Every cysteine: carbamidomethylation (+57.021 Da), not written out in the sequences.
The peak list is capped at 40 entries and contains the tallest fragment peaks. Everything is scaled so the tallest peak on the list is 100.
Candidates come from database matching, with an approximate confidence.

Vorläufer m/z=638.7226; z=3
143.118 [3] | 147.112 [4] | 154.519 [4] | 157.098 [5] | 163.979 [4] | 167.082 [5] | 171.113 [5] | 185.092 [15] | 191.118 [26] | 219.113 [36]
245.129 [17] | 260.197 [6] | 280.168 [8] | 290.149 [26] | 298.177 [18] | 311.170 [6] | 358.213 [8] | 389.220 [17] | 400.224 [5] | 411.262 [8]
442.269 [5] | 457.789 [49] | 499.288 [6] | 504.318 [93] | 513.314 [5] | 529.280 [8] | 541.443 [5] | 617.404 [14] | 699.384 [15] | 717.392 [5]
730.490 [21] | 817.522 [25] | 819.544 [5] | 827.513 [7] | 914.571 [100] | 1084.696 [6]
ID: AFAVVASALGIPSLLPFLK (high)
Modified residues: none; Monoisotopic mass: 1913.1390 Da; Error: +3.6 ppm; From protein: Splicing factor 3B subunit 1 (SF3B1, O75533); Residues the ladder does not order: A1-F2, V5-A8, L9-I11, P16-F17
What each peak is:
143.118 [3] = int(AV-CO) | 147.112 [4] = y1 | 154.519 [4] = ? | 157.098 [5] = int(PS-CO) | 163.979 [4] = ? | 167.082 [5] = int(PS-H2O) | 171.113 [5] = int(AV) | 185.092 [15] = int(PS) | 191.118 [26] = a2 | 219.113 [36] = b2
245.129 [17] = int(PF) | 260.197 [6] = y2 | 280.168 [8] = int(IPS-H2O) | 290.149 [26] = b3 | 298.177 [18] = int(IPS) | 311.170 [6] = ? | 358.213 [8] = int(LPF) | 389.220 [17] = b4 | 400.224 [5] = ? | 411.262 [8] = int(IPSL)
442.269 [5] = ? | 457.789 [49] = y8²⁺ | 499.288 [6] = ? | 504.318 [93] = y4 | 513.314 [5] = ? | 529.280 [8] = ? | 541.443 [5] = ? | 617.404 [14] = y5 | 699.384 [15] = b8-H2O | 717.392 [5] = b8
730.490 [21] = y6 | 817.522 [25] = y7 | 819.544 [5] = ? | 827.513 [7] = ? | 914.571 [100] = y8 | 1084.696 [6] = ?

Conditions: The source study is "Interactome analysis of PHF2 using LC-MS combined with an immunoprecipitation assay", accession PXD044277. The sample material stems from Homo sapiens. Sample conditions: strain: HepG2; material: cells; genotype: overexpression of Flag/SBP-tagged PHF2; extract: anti-Flag affinity pull-down; treatment: bait: Flag/SBP-PHF2. Proteins were digested with trypsin. The instrument in this experiment was Q Exactive; ions were fragmented by HCD.